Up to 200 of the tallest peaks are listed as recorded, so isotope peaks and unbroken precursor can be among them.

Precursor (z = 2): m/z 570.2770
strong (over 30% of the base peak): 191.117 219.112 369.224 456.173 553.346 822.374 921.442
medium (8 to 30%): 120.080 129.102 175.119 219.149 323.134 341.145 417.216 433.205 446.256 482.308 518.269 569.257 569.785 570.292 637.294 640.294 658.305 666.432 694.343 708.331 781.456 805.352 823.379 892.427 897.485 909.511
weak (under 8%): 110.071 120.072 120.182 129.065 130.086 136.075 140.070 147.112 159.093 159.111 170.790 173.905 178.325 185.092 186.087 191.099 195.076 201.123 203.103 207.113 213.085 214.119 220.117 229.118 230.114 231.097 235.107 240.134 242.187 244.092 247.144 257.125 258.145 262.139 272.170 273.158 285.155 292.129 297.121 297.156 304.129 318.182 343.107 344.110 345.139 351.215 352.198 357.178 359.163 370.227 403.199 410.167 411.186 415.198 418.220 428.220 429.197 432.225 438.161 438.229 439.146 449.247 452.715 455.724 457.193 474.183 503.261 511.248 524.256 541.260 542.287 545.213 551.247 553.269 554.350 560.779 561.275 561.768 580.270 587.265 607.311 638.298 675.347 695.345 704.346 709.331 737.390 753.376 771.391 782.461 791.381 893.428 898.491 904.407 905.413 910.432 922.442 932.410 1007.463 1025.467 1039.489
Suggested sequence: AFVNAGFGNDK (0.99)
Error: -1.1 ppm
Matched intensity: 31%
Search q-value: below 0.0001
Measured neutral mass: 1138.539 Da
Residues the ladder does not order: A1-F2, G8-N9
Assigned peaks:
immonium F: 120.080
y1-H2O: 129.102
y1-NH3: 130.086
y1: 147.112
a2: 191.117
b2: 219.112
b2 13C: 220.117
y2: 262.139
internal VNA: 285.155
b3: 318.182
b4-NH3: 415.198
b4: 432.225
y4: 433.205
y9-NH3 2+: 452.715
b5: 503.261
precursor-NH3 2+: 561.768
y5: 580.270
y6: 637.294
y6 13C: 638.298
y7: 708.331
y7 13C: 709.331
y8-NH3: 805.352
y8: 822.374
y8 13C: 823.379
y9: 921.442
y9 13C: 922.442

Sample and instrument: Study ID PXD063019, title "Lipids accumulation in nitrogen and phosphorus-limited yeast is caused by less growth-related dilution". The study covers Yarrowia lipolytica and Rhodotorula toruloides. Digestion was done with trypsin. MS2 fragmentation method: HCD.